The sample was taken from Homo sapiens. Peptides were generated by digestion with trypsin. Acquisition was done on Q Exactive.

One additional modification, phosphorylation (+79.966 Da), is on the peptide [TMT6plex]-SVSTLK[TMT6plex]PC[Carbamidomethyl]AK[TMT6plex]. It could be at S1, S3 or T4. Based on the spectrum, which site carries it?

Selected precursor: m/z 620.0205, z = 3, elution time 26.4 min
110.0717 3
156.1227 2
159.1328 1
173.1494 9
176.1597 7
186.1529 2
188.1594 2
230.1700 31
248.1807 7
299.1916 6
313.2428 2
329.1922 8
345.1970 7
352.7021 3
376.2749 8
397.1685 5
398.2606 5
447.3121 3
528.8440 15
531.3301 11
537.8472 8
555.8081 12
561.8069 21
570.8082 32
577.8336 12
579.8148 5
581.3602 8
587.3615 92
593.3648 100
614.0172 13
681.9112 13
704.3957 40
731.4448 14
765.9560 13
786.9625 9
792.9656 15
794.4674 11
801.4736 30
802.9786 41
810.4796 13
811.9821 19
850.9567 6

The ion evidence from b1 at 397.1685, y8 2+ at 681.9112 and y9 2+ at 731.4448 matches a modified S1 and not a modification on S3. Agreement with b1 at 397.1685, y8 2+ at 681.9112 and y9 2+ at 731.4448 is found for S1 but not for T4. The modification sits at S1, so the peptide is [TMT6plex]-S[Phospho]VSTLK[TMT6plex]PC[Carbamidomethyl]AK[TMT6plex].

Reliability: 99%
Identified fragments:
| m/z | ion |
|---|---|
| 230.17 | cleaved tag |
| 352.70 | y4 2+ |
| 376.27 | y1 |
| 397.17 | b1 |
| 398.26 | b2-H3PO4 |
| 447.31 | y2 |
| 528.84 | b6-H3PO4 2+ |
| 531.33 | y5 2+ |
| 577.83 | b6 2+ |
| 587.36 | prec-H3PO4 3+ |
| 614.02 | prec-H2O 3+ |
| 681.91 | y8 2+ |
| 704.40 | y4 |
| 731.44 | y9 2+ |